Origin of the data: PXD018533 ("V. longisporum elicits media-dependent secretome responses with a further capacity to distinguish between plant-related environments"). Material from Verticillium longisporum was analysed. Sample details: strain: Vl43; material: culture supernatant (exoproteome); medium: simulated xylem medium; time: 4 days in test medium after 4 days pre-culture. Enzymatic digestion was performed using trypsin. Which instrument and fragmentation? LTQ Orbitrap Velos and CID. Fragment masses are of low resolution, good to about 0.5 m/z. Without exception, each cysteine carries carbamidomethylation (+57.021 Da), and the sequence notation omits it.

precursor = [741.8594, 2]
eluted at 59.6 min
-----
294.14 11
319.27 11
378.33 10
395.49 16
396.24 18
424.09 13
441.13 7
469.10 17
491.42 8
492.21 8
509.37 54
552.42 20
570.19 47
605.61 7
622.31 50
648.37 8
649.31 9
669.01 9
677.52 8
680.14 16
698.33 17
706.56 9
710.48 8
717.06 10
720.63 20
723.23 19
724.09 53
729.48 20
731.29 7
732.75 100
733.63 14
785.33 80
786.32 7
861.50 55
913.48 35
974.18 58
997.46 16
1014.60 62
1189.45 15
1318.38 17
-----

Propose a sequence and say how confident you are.
1) [Gln->pyro-Glu]-QEDLTQYLNTFK	99%

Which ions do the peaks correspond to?
294.14 (y2 +FK) | 395.49 (y3 +T) | 509.37 (y4 +N) | 622.31 (y5 +L) | 785.33 (y6 +Y) | 913.48 (y7 +Q) | 1014.60 (y8 +T) | 469.10 (b4) | 570.19 (b5 +T) | 698.33 (b6 +Q) | 861.50 (b7 +Y) | 974.18 (b8 +L) | 1189.45 (b10 +NT) | 378.33 (y3-NH3) | 491.42 (y4-H2O) | 492.21 (y4-NH3) | 997.46 (y8-NH3) | 677.52 (y11-H2O(2+)) | 680.14 (b6-H2O) | 1318.38 (b11-H2O) | 441.13 (a4) | 732.75 (precursor-H2O(2+)) | 786.32 (y6 iso1)

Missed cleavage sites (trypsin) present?
Missed sites: 0.

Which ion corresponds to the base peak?
m/z 732.75 = precursor-H2O(2+); the whole peptide after loss of water.

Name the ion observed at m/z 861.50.
That peak, m/z 861.50, is b7: the first 7 residues (QEDLTQY), charge 1+.